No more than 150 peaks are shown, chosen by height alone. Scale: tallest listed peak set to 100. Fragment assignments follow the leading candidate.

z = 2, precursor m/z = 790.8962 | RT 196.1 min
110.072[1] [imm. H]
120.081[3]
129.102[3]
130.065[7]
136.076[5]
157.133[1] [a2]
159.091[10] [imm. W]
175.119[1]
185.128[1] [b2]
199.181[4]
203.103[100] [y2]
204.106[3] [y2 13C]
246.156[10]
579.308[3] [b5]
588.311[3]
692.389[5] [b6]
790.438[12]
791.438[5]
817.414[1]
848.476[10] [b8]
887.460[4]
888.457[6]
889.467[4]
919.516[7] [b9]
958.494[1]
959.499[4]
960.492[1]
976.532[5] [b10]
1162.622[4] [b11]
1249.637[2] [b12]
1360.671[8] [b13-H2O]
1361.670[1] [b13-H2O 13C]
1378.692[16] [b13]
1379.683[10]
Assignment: ALAWHLGVAGWSEPS
Probability correct: 0.99
Formula: C74H105N19O20; Precursor mass error: -0.3 ppm; Cleavages seen: 9 of 14; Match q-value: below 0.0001; Protein match: Transcriptional regulator, Cro/CI family (PP_1716, Q88M58); Protein's organism: Pseudomonas putida; Precursor neutral mass: 1579.778 Da

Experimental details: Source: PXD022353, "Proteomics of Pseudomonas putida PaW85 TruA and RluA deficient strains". In terms of species, the sample is from Pseudomonas putida KT2440. Proteolytic enzyme: trypsin. The instrument was LTQ Orbitrap XL.